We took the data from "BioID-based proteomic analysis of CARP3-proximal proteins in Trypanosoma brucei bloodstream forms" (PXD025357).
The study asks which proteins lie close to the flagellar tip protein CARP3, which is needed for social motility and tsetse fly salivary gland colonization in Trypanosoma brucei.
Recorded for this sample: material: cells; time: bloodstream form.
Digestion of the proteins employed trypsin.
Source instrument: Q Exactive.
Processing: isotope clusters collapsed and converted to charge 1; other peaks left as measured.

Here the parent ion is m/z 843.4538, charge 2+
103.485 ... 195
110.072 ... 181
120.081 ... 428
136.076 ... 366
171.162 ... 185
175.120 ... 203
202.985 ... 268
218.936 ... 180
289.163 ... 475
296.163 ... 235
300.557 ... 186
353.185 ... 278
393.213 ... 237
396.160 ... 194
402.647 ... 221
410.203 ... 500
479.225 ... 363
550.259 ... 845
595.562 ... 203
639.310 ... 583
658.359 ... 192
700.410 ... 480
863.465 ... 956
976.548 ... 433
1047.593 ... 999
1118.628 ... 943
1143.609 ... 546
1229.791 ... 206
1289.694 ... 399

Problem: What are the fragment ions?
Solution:
ion	m/z
y1	175.120
y3	289.163
y7	700.410
y8	863.465
y9	976.548
y10	1047.593
y11	1118.628
b3	296.163
b4	353.185
b5	410.203
b8	639.310
y14-H2O++	658.359
b6-H2O	479.225
b7-H2O	550.259
immonium Y	136.076

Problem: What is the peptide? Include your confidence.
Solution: [Gln->pyro-Glu]-QALGGSAAALYLNAIGGR (high, 99%)